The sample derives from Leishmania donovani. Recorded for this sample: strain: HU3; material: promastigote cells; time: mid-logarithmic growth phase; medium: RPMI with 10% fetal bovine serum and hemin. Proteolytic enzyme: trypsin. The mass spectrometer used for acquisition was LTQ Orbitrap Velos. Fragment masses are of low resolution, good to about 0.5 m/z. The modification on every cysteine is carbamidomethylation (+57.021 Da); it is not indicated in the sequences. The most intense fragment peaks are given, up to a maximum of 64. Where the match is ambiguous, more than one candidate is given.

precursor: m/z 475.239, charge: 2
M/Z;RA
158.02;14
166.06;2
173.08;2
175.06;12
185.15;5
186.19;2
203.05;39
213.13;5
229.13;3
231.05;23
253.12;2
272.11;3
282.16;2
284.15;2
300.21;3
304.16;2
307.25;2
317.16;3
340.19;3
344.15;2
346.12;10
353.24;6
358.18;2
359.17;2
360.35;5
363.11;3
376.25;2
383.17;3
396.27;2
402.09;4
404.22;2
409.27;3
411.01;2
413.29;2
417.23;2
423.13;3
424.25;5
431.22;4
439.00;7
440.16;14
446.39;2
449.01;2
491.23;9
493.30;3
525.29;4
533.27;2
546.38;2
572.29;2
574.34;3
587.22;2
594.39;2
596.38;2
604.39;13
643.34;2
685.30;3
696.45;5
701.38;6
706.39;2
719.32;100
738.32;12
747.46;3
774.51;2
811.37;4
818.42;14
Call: MVDLDQTK
Confidence: 0.99
Modifications: none; Formula: C39H68N10O15S; Bond coverage: 5 of 7; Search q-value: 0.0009; Neutral mass: 948.463 Da; Residues whose order the peaks leave open: Q6-K8
Annotation: 376.25: y3 +QTK, 491.23: y4 +D, 604.39: y5 +L, 719.32: y6 +D, 818.42: y7 +V, 231.05: b2 +MV, 346.12: b3 +D, 574.34: b5 +LD, 358.18: y3-H2O, 701.38: y6-H2O, 213.13: b2-H2O, 685.30: b6-NH3, 203.05: a2, 431.22: a4